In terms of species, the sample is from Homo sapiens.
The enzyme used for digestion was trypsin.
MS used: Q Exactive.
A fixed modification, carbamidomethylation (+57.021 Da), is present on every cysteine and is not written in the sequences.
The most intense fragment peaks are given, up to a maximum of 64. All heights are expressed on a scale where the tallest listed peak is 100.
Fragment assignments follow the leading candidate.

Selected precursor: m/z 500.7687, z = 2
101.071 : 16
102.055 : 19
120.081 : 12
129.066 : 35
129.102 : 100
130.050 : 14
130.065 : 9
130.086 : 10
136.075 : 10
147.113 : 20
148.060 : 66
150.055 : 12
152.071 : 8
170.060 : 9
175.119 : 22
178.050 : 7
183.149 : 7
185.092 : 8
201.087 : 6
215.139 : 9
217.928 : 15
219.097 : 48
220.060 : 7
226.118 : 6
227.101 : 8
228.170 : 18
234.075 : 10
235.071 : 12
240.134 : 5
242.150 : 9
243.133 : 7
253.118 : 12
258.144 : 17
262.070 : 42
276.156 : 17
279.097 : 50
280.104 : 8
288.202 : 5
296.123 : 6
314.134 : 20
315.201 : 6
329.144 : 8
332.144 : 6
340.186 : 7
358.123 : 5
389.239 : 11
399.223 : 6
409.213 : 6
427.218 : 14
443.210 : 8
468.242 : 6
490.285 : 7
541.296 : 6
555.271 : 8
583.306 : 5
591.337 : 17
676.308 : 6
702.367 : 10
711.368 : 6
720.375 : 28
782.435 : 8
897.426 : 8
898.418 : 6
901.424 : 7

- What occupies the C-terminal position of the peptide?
  Glutamate, symbol E.

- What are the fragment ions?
  y1 at 148.060 | y2 at 219.097 | b2 at 228.170 | b3 at 315.201 | b5 at 541.296 | b7 at 782.435 | y1-H2O at 130.050 | y2-H2O at 201.087 | y3-H2O at 329.144 | y4-NH3 at 443.210 | int SPE-H2O at 296.123 | int SPE at 314.134 | int PEL at 340.186 | int SPEL at 427.218 | int PELQ at 468.242 | imm Q at 101.071 | imm E at 102.055

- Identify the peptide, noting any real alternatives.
  VKSPELQAE 99%

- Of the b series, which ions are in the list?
  b2, b3, b5 and b7.

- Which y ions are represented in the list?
  y1 and y2.

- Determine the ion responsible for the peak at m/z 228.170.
  You are looking at b2 at m/z 228.170, which corresponds to the first 2 residues (VK), charge 1+.

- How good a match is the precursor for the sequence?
  From the calculated m/z, 500.7691, an error of -0.8 ppm follows.